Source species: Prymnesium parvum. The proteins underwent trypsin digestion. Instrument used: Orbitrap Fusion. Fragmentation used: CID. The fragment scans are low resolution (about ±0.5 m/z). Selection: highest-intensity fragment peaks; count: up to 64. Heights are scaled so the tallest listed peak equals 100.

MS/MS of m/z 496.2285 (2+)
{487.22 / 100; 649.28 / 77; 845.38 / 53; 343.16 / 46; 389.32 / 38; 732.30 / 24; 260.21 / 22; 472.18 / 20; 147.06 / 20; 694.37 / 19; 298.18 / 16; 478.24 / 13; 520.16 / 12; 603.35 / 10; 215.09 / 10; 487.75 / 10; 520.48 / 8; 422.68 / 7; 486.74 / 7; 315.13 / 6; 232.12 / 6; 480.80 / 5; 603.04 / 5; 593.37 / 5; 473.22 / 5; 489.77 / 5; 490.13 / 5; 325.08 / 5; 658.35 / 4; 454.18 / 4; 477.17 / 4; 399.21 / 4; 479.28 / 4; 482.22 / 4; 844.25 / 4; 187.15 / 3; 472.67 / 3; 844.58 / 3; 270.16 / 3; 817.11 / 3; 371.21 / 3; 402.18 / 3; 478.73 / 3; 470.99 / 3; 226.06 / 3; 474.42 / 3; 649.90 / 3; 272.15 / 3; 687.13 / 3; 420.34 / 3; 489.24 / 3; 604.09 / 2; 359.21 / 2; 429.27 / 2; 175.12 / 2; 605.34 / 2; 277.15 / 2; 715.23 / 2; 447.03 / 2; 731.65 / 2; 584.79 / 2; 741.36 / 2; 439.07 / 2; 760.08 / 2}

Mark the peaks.
147.06  y1
260.21  y2
389.32  y3
520.16  y4
649.28  y5
215.09  b1
343.16  b2
472.18  b3
603.35  b4
732.30  b5
845.38  b6
371.21  y3-H2O
454.18  b3-H2O
715.23  b5-NH3
187.15  a1
315.13  a2
487.22  parent-H2O++

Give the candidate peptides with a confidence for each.
* [Formyl]-WQEMEIK [fairly confident]

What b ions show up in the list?
b1, b2, b3, b4, b5 and b6.

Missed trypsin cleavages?
Missed cleavages: none.

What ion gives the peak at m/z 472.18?
The ion b3 gives the peak at m/z 472.18; it corresponds to the first 3 residues (WQE), charge 1+.